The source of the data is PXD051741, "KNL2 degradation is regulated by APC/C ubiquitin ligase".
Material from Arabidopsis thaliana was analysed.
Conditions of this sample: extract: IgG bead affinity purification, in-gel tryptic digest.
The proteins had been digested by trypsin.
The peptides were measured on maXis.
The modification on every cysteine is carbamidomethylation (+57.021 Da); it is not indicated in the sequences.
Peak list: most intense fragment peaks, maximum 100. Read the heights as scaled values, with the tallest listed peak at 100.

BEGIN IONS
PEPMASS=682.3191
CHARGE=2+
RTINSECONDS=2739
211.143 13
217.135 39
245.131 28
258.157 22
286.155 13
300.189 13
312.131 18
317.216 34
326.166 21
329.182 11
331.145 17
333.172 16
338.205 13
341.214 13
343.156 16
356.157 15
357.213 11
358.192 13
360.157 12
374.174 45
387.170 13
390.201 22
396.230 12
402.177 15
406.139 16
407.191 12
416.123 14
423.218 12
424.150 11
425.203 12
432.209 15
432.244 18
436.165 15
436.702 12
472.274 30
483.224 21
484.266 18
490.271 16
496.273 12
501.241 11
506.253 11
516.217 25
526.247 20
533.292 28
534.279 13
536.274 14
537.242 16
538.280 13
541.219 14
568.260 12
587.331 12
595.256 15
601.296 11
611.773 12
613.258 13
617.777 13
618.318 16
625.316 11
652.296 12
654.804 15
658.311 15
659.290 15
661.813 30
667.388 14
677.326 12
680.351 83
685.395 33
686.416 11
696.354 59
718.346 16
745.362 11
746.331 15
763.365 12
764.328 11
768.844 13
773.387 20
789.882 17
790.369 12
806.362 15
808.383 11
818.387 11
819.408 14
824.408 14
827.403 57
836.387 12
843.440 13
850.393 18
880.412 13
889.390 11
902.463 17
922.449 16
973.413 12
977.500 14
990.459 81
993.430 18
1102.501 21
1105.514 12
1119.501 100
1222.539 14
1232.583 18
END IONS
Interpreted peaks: 317.216 is y3, 432.244 is y4, 533.292 is y5, 696.354 is y6, 827.403 is y7, 990.459 is y8, 1119.501 is y9, 1232.583 is y10, 245.131 is b2, 374.174 is b3, 537.242 is b4, 300.189 is y3-NH3, 217.135 is a2, 406.139 is internal-EYM-H2O, 424.150 is internal-EYM
Leading candidate: MIEYMYTDGLK - confident, 99%
PTMs: none
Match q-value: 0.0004
Neutral mass: 1362.624 Da